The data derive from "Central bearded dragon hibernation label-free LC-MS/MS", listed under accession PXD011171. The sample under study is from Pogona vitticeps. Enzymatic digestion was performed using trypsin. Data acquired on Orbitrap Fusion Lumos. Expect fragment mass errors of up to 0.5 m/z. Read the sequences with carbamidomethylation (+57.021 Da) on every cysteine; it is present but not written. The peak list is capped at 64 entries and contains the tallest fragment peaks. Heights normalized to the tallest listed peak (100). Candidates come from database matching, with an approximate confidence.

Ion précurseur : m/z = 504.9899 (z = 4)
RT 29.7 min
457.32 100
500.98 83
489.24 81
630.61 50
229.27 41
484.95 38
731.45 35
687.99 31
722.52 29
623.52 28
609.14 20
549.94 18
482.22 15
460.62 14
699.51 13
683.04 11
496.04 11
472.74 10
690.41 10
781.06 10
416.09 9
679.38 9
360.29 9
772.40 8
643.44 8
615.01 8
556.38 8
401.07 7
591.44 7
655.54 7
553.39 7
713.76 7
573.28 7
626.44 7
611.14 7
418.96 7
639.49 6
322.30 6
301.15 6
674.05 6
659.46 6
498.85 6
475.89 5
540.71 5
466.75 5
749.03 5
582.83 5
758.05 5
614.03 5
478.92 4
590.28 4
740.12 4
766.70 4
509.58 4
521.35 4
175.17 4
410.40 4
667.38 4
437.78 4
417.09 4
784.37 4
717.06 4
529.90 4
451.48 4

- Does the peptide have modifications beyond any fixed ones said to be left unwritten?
  Yes, the peptide bears oxidation on M11.

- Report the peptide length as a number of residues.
  Length: 18 residues.

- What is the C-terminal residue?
  Arginine, written R.

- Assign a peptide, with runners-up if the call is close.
  KGDENRPDGEM(ox)ESVPKGR
Conf.: near certain
Other contenders: nothing close

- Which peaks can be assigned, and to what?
  y4 457.32; y17^3 630.61; y4^2 229.27; b13^2 731.45; b12^2 687.99; b13-H2O^2 722.52; b11^2 623.52; b10^2 549.94; y8^2 460.62; b14^2 781.06; b11^3 416.09; y3 360.29; y7 772.40; y6 643.44; y5 556.38; b3 301.15; y12^2 659.46; y1 175.17

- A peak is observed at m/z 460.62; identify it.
  At m/z 460.62 the ion is y8^2, which denotes the last 8 residues (MESVPKGR), charge 2+.

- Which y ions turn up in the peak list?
  y1, y3, y4, y5, y6, y7, y8, y12 and y17.

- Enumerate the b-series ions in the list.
  b3, b10, b11, b12, b13 and b14.